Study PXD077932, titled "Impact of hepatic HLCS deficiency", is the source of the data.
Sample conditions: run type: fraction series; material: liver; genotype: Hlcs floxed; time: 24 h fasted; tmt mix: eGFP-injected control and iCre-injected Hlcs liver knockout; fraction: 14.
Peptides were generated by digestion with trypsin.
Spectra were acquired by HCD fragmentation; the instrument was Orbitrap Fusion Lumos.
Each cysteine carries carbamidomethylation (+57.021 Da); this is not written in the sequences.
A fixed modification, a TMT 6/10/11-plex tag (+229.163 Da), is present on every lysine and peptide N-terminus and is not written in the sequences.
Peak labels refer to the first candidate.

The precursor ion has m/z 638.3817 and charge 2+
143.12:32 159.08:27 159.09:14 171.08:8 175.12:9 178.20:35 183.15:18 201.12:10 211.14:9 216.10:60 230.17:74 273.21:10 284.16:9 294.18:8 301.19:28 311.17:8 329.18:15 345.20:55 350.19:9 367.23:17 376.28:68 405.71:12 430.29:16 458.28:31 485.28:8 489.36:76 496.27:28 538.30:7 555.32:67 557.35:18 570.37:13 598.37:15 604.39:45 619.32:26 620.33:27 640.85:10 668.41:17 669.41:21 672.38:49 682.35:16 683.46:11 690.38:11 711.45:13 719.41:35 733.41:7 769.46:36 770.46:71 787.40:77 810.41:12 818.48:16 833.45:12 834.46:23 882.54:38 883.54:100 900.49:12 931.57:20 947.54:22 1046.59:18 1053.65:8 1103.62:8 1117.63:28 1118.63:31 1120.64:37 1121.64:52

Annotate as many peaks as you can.
b(5) 787.40, y(2) 489.36, cleaved tag 230.17, y(1) 376.28, b(1) 345.20, b(4) 672.38, y(3) 604.39, y(4) 719.41, b(2) 458.28, y(6) 931.57, b(3) 557.35, y(5) 818.48, a(2) 430.29, b(6) 900.49

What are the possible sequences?
DLVDDLK
Probability: 99%